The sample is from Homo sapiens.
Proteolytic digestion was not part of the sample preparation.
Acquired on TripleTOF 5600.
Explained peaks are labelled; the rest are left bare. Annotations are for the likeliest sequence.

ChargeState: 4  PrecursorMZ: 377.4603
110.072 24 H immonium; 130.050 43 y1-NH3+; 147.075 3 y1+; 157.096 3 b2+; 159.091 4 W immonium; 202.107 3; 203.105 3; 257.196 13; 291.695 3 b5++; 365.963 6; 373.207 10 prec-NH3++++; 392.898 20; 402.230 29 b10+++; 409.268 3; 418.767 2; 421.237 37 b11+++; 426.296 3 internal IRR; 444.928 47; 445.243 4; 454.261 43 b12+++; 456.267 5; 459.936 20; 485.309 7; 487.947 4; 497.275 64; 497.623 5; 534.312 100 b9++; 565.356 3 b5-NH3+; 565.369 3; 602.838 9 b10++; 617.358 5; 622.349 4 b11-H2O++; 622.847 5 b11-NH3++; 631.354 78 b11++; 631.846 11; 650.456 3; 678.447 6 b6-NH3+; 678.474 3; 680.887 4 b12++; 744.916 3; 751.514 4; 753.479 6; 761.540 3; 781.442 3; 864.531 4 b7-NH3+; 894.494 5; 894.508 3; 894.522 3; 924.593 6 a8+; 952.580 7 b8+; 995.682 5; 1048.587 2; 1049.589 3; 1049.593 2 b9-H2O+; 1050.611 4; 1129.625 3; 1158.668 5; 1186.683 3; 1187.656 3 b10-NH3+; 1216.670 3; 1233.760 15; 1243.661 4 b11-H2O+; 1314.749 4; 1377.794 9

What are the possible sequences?
GVIRRLWADHGVQ
Confidence: confident
Alternatives: nothing close

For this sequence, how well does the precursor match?
Taking 377.4627 as the calculated m/z, the error equals -6.2 ppm.